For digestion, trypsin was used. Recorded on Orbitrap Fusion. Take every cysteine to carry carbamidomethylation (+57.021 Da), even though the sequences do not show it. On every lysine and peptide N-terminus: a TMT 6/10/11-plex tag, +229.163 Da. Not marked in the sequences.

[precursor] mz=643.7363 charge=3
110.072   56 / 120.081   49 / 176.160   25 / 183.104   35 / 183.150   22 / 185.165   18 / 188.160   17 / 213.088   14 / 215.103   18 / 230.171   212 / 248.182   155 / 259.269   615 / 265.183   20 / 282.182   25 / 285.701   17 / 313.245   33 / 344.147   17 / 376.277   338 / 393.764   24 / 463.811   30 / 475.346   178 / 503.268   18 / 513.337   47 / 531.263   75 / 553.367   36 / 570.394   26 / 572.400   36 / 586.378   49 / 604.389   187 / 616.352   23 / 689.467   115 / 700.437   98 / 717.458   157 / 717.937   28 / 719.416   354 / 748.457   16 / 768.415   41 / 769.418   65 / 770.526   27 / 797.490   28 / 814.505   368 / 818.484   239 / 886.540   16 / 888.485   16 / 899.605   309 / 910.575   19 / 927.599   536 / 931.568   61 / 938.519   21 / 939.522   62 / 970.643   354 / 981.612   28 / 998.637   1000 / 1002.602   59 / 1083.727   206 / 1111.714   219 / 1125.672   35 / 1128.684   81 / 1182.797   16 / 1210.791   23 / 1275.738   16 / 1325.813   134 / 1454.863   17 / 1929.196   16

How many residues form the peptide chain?
It has 13 residues.

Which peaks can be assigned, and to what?
376.277 -> y1 | 475.346 -> y2 | 604.389 -> y3 | 719.416 -> y4 | 818.484 -> y5 | 931.568 -> y6 | 1002.602 -> y7 | 570.394 -> b3 | 285.701 -> b3²⁺ | 717.458 -> b4 | 927.599 -> b6 | 998.637 -> b7 | 1111.714 -> b8 | 1210.791 -> b9 | 1325.813 -> b10 | 1454.863 -> b11 | 586.378 -> y3-H2O | 553.367 -> b3-NH3 | 700.437 -> b4-NH3 | 797.490 -> b5-NH3 | 910.575 -> b6-NH3 | 981.612 -> b7-NH3 | 689.467 -> a4 | 899.605 -> a6 | 970.643 -> a7 | 1083.727 -> a8 | 1182.797 -> a9 | 1929.196 -> parent | 215.103 -> int(VD) | 282.182 -> int(PLA) | 344.147 -> int(VDE) | 120.081 -> imm. F | 230.171 -> cleaved tag

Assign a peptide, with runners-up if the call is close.
RLAFPLAIVDEVK (confidence 0.99)

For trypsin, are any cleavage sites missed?
1, on the C-terminal side of R1.

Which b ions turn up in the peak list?
b3, b4, b6, b7, b8, b9, b10 and b11.